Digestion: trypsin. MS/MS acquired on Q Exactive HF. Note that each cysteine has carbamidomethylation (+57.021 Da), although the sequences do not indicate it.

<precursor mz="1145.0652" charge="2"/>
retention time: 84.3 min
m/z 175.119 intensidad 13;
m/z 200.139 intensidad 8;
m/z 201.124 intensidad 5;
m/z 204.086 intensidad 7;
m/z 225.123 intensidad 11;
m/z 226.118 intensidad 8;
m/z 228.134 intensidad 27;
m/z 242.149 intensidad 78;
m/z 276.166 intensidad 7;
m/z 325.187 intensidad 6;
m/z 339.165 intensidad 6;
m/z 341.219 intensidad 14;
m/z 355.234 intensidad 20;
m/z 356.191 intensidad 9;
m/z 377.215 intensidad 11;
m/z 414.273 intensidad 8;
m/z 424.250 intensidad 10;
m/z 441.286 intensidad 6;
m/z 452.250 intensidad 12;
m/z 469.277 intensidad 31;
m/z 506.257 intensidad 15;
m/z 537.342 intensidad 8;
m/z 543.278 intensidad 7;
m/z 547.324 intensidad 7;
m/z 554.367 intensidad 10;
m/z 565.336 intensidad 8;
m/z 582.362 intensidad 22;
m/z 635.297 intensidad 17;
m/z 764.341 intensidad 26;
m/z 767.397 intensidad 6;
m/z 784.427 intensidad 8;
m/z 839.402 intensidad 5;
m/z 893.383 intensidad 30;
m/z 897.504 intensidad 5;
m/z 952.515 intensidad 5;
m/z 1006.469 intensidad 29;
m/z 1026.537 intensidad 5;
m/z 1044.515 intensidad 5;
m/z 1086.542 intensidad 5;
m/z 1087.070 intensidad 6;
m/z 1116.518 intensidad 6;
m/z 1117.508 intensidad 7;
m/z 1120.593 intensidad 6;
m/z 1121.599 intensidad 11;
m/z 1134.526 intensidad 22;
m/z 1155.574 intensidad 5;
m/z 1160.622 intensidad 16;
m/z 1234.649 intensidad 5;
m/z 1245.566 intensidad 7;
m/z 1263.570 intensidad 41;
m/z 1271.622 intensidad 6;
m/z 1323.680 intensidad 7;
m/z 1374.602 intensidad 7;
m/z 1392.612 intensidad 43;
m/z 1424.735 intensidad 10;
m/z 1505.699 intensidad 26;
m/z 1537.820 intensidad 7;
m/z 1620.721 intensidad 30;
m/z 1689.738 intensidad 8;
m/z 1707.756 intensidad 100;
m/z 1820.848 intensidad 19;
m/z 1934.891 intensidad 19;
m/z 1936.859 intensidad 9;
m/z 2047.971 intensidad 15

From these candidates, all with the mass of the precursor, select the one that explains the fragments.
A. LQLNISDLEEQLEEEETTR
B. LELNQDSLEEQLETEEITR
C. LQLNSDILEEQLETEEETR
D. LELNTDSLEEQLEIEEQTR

A fits best. Matched b and y ions stand at 24 for A, 2 for B, 19 for C and 2 for D.

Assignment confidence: 90%
Matched peaks: 175.119: y1+, 200.139: int LN-CO, 201.124: int IS, 225.123: b2-NH3+, 228.134: int LN, 242.149: b2+, 276.166: y2+, 341.219: int LNI, 355.234: b3+, 356.191: int QLN, 377.215: y3+, 452.250: b4-NH3+, 469.277: b4+, 506.257: y4+, 554.367: a5+, 565.336: b5-NH3+, 582.362: b5+, 635.297: y5+, 764.341: y6+, 767.397: b7-NH3+, 784.427: b7+, 893.383: y7+, 897.504: b8+, 1006.469: y8+, 1026.537: b9+, 1116.518: y9-H2O+, 1117.508: y9-NH3+, 1134.526: y9+, 1245.566: y10-H2O+, 1263.570: y10+, 1374.602: y11-H2O+, 1392.612: y11+, 1505.699: y12+, 1620.721: y13+, 1689.738: y14-H2O+, 1707.756: y14+, 1820.848: y15+, 1934.891: y16+, 2047.971: y17+
Probably co-isolated: SQNPYYITYPQQLFGFPAR (2+), giving 1160.622: y10+, 1323.680: y11+, 1424.735: y12+, 1537.820: y13+